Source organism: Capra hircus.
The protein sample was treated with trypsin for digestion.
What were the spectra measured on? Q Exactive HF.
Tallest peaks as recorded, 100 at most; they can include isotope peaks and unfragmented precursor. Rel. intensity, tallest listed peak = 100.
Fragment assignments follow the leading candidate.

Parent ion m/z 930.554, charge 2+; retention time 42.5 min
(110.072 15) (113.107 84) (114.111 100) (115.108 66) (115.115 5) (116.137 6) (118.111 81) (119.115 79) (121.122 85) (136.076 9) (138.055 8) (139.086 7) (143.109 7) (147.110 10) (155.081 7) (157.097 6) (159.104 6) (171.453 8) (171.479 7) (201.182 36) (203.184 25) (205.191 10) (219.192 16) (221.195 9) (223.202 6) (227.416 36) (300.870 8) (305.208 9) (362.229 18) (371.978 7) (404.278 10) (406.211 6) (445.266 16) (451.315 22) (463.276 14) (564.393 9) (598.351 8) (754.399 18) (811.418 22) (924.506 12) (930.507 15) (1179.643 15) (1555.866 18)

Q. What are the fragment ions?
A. y1 +K(+304.21) (451.315); y2 +L (564.393); b1 +(+304.21)-G (362.229); b2 +T (463.276); b4 +YQ (754.399); b5 +G (811.418); b6 +L (924.506); b2-H2O (445.266); b9-H2O (1179.643); a3 (598.351); Imm-Y (136.076); intact tag (305.208); tag reporter (113.107); tag reporter (114.111); tag reporter (115.108); tag reporter (115.115); tag reporter (118.111); tag reporter (119.115); tag reporter (121.122)

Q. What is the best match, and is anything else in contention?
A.
- (+304.21)-GTYQGLTATVLK(+304.21), very strong

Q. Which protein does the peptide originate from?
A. Tricarboxylate transport protein, mitochondrial (SLC25A1, A0A452ERX1), residues 179 to 190 (other genes whose proteins hold it: 1).

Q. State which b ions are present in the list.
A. b1, b2, b4, b5 and b6.